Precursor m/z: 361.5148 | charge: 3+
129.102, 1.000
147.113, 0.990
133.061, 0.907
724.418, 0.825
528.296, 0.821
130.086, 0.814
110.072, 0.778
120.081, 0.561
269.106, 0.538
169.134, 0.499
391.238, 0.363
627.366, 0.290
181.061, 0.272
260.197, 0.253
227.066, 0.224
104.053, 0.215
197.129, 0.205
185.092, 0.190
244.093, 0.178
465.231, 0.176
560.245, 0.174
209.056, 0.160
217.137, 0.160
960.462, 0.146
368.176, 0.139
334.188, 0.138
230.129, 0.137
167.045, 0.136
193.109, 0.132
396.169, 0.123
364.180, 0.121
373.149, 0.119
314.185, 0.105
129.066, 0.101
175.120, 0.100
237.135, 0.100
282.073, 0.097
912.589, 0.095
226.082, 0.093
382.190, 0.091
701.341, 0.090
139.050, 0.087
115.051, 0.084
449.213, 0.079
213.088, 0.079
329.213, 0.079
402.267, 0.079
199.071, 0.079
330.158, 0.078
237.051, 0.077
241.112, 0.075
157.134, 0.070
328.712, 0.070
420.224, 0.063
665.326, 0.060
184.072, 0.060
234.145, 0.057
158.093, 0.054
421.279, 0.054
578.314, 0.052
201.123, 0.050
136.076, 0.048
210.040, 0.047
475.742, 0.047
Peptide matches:
1) DQDPVHMLK - 0.99
Molecular formula: C46H75N13O15S; Explained intensity: 66%; Backbone bonds with an ion: 7 of 8; From protein: Putative acyl--CoA ligase YdaB (ydaB, P96575); Protein positions: 232-240; Organism: Bacillus subtilis; Precursor neutral mass: 1081.523 Da; Residues whose order the peaks leave open: D1-Q2
Labelled peaks:
129.102, 1.000 "y1-H2O"
147.113, 0.990 "y1"
133.061, 0.907 "unassigned"
724.418, 0.825 "y6"
528.296, 0.821 "y4"
130.086, 0.814 "y1-NH3"
110.072, 0.778 "immonium H"
120.081, 0.561 "unassigned"
269.106, 0.538 "internal-HM"
169.134, 0.499 "internal-PV-CO"
391.238, 0.363 "y3"
627.366, 0.290 "y5"
181.061, 0.272 "unassigned"
260.197, 0.253 "y2"
227.066, 0.224 "b2-NH3"
104.053, 0.215 "immonium M"
197.129, 0.205 "internal-PV"
185.092, 0.190 "internal-DP-CO"
244.093, 0.178 "b2"
465.231, 0.176 "internal-PVHM"
560.245, 0.174 "unassigned"
209.056, 0.160 "unassigned"
217.137, 0.160 "unassigned"
960.462, 0.146 "unassigned"
368.176, 0.139 "internal-VHM"
334.188, 0.138 "internal-PVH"
230.129, 0.137 "unassigned"
167.045, 0.136 "unassigned"
193.109, 0.132 "unassigned"
396.169, 0.123 "unassigned"
364.180, 0.121 "unassigned"
373.149, 0.119 "unassigned"
314.185, 0.105 "y5++"
129.066, 0.101 "unassigned"
175.120, 0.100 "unassigned"
237.135, 0.100 "internal-VH"
282.073, 0.097 "unassigned"
912.589, 0.095 "unassigned"
226.082, 0.093 "b2-H2O"
382.190, 0.091 "internal-HML"
701.341, 0.090 "unassigned"
139.050, 0.087 "unassigned"
115.051, 0.084 "unassigned"
449.213, 0.079 "internal-DPVH"
213.088, 0.079 "internal-DP"
329.213, 0.079 "unassigned"
402.267, 0.079 "unassigned"
199.071, 0.079 "unassigned"
330.158, 0.078 "unassigned"
237.051, 0.077 "unassigned"
241.112, 0.075 "internal-HM-CO"
157.134, 0.070 "unassigned"
328.712, 0.070 "unassigned"
420.224, 0.063 "y7++"
665.326, 0.060 "unassigned"
184.072, 0.060 "unassigned"
234.145, 0.057 "unassigned"
158.093, 0.054 "unassigned"
421.279, 0.054 "unassigned"
578.314, 0.052 "internal-PVHML"
201.123, 0.050 "unassigned"
136.076, 0.048 "unassigned"
210.040, 0.047 "unassigned"
475.742, 0.047 "y8-NH3++"

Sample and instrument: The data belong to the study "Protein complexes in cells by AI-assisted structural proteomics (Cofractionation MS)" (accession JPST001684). The sample was prepared from Bacillus subtilis subsp. subtilis str. 168. The sample: strain: 168. Proteins were digested with trypsin. Instrument for these spectra: Q Exactive.